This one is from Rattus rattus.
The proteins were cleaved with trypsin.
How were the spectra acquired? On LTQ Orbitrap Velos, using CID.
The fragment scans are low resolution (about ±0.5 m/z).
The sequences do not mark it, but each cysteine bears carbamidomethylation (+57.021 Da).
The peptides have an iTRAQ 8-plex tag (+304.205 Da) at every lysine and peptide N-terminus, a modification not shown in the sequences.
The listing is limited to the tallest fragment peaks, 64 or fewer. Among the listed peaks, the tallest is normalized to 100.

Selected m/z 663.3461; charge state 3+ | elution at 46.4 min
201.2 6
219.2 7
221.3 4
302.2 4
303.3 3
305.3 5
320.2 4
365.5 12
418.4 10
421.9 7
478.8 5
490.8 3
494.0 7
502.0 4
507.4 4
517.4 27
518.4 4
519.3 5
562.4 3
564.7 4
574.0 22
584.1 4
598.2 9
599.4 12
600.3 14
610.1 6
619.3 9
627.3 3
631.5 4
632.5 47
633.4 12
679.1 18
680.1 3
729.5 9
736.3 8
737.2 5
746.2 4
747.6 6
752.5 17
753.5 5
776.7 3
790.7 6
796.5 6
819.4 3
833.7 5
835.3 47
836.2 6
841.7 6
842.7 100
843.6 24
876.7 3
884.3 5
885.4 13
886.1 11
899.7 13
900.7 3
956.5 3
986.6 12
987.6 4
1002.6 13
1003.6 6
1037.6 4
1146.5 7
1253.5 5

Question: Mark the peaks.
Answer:
320.2: y3 +EGD
752.5: y4 +K
986.6: y6 +SM(ox)
494.0: y6^2+
1146.5: y7 +C
574.0: y7^2+
679.1: y9^2+ +PL
736.3: y10^2+ +D
418.4: b1 +L
517.4: b2 +V
632.5: b3 +D
729.5: b4 +P
365.5: b4^2+
842.7: b5 +L
1002.6: b6 +C
502.0: b6^2+
619.3: b8^2+ +SM(ox)
835.3: b9^2+ +K
899.7: b10^2+ +E
302.2: y3-H2O
518.4: b2 M+1
633.4: b3 M+1
753.5: y4 M+1
843.6: b5 M+1
987.6: y6 M+1
1003.6: b6 M+1

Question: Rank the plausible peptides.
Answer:
* LVDPLCSM(ox)KEGD (99%)